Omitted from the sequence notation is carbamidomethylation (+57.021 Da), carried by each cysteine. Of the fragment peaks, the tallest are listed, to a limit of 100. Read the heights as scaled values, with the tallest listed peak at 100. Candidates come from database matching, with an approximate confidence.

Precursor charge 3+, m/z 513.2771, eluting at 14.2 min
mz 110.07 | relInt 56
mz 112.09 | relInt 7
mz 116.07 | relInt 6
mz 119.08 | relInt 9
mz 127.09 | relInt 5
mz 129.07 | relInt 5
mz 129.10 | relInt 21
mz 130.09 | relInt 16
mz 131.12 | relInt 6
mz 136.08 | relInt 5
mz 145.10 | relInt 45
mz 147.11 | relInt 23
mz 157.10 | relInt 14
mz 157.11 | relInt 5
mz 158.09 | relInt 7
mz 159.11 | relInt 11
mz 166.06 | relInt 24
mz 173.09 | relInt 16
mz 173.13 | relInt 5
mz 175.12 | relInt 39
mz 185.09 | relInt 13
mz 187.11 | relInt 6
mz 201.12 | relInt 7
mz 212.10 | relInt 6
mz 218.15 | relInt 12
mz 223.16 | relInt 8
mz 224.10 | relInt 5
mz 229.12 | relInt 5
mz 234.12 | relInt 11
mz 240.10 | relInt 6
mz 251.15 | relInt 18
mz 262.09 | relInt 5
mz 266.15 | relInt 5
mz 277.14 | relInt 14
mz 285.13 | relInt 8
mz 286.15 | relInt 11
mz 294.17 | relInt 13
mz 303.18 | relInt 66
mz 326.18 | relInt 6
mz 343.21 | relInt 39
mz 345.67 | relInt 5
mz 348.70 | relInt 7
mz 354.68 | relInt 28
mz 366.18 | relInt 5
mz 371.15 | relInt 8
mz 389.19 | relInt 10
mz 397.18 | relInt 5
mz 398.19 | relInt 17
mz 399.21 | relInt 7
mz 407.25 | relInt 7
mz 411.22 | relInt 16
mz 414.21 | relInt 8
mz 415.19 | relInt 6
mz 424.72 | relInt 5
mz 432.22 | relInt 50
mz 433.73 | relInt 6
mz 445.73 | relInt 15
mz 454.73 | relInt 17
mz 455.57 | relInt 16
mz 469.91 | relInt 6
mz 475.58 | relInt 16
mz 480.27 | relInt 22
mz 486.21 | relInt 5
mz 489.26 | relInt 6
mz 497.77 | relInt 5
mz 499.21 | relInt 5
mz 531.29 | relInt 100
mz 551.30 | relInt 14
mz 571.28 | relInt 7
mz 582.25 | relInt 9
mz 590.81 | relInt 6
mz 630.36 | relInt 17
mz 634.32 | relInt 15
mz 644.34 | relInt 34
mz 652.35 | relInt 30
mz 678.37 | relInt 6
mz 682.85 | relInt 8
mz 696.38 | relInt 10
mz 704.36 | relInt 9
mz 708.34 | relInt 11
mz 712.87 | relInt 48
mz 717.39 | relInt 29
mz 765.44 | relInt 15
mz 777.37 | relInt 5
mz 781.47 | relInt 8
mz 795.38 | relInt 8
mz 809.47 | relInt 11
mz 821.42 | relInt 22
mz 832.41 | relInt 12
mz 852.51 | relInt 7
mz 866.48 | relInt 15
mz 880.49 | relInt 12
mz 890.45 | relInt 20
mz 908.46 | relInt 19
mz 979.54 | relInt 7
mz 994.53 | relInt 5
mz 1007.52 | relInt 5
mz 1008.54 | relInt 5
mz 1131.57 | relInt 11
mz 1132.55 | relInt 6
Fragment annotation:
y1	175.12
y2	303.18
y3	432.22
y4	531.29
y4^2	266.15
y5	630.36
y6	717.39
y7	832.41
y10	1131.57
y11^2	644.34
y12^2	712.87
y12^3	475.58
b2	251.15
b3	407.25
b7	821.42
b7^2	411.22
b8	908.46
b8^2	454.73
b9	1007.52
y1-18	157.11
y1-17	158.09
y2-17	286.15
y3-18	414.21
y12-17^2	704.36
b8-18	890.45
b8-18^2	445.73
a2	223.16
a9	979.54
int(SV-28)	159.11
int(SV)	187.11
int(VE-28)	201.12
int(VE)	229.12
int(HR)	294.17
immonium H	110.07
immonium R-17	112.09
Candidate: IHRPTTDSVVEQR
P(correct): 99%
Other contenders: nothing close
Mods: none | Molecular formula: C64H108N22O22 | Mass error: +5.6 ppm | Share of listed intensity explained: 50% | Stretches of unproven order: P4-T6
Likely also present: TAPSGEQTLTAHPAR, charge 3, m/z 512.93; its peaks: b2 173.09, y3 343.21, y4 480.27, y5 551.30, y6 652.35, y7 765.44, y8 866.48

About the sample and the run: Apparently 1 µg total protein injected on a Q Exactive with a 12 cm column at room temperature; acetic acid may have been used in extraction. Enzyme: trypsin. MS/MS fragmentation: HCD.